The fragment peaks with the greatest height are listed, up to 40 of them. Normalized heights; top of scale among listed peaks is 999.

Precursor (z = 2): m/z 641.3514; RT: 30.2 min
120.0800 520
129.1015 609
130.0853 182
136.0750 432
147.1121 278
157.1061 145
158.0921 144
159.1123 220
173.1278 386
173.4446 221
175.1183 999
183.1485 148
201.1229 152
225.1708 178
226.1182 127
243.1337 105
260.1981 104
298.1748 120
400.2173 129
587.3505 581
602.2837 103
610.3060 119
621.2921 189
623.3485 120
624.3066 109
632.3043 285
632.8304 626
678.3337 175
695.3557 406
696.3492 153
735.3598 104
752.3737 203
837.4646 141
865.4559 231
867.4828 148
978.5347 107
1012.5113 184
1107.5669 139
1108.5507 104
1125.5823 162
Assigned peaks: y1 +R = 175.1183; y5 = 587.3505; y8 +FYD = 1012.5113; y9 +I = 1125.5823; b5 = 695.3557; b6 +G = 752.3737; b7 +I = 865.4559; b8 +L = 978.5347; b9 +E = 1107.5669; y1-NH3 = 158.0921; y3-NH3 = 400.2173; y9-NH3 = 1108.5507; b5-NH3 = 678.3337; a7 = 837.4646; prec-NH3++ = 632.8304; internal-LE = 243.1337; F immonium = 120.0800; Y immonium = 136.0750
ID: RIFYDGILER - near certain
Precursor mass error: +0.4 ppm
Cleavages seen: 7 of 9
From protein: N-acetylaspartate synthetase (Nat8l, Q3UGX3)
Residues: 90-99
Species: Mus musculus
Observed mass: 1280.688 Da

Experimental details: Organism: Mus musculus. Conditions of this sample: material: cerebral cortex; treatment: naive (no nerve injury); fraction: 5. The enzyme used for digestion was trypsin. These are HCD spectra acquired on Orbitrap Fusion.